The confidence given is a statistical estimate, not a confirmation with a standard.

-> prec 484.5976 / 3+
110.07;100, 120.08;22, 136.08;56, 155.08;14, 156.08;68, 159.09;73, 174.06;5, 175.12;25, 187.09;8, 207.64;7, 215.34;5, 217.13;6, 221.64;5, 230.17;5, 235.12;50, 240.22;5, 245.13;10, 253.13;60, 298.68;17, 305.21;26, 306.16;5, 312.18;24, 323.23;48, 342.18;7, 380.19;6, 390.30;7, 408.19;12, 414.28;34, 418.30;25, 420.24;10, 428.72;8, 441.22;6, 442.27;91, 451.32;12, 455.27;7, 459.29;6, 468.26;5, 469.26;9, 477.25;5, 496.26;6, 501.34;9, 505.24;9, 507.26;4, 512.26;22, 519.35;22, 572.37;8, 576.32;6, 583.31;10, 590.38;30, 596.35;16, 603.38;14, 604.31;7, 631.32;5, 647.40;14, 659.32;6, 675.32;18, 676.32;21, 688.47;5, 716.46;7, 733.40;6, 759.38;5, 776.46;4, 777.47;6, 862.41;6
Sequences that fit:
#1 (+304.21)-ITAWYAEHR isolated at M+1 0.85
Molecular formula: C61[13C]7H100N16[15N]2O17
Monoisotopic mass: 1449.7689 Da
Cleavages seen: 8 of 8
Residues whose order the peaks leave open: none
Fragment ions:
m/z 110.07: immonium H
m/z 136.08: immonium Y
m/z 159.09: immonium W
m/z 175.12: y1
m/z 305.21: intact tag
m/z 312.18: y2
m/z 390.30: a1
m/z 418.30: b1
m/z 441.22: y3
m/z 501.34: b2-18
m/z 512.26: y4
m/z 519.35: b2
m/z 572.37: b3-18
m/z 590.38: b3
m/z 675.32: y5
m/z 676.32: y5 13C
m/z 776.46: b4
m/z 777.47: b4 13C

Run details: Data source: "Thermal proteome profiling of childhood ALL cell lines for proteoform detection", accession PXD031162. Taxonomy: Homo sapiens. Conditions of this sample: material: cells; health: childhood B cell precursor acute lymphoblastic leukemia; extract: soluble protein after heat treatment; fraction: 55. Enzyme used for proteolysis: trypsin. The mass spectrometer used was Q Exactive HF, with HCD as the fragmentation method.